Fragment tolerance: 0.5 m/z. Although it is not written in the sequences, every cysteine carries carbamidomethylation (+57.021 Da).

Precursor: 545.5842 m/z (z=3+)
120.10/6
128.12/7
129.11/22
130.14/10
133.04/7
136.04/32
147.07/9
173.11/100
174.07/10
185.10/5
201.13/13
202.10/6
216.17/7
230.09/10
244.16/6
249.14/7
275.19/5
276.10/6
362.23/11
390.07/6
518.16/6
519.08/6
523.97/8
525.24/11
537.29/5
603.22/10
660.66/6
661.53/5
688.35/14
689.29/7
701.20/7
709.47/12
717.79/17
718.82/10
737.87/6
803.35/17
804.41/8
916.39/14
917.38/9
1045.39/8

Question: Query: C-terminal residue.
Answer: It is lysine (K).

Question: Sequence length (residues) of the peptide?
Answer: Its length is 13 residues.

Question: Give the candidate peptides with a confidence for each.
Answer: SINDCELDYYSKK
Match confidence: 0.99

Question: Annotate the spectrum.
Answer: 129.11: y1-H2O, 136.04: Imm-Y, 147.07: y1, 173.11: a2, 201.13: b2, 275.19: y2, 362.23: y3, 525.24: y4, 603.22: y9++, 660.66: y10++, 688.35: y5, 689.29: y5 13C, 701.20: b6-H2O, 717.79: y11++, 803.35: y6, 804.41: y6 13C, 916.39: y7, 917.38: y7 13C, 1045.39: y8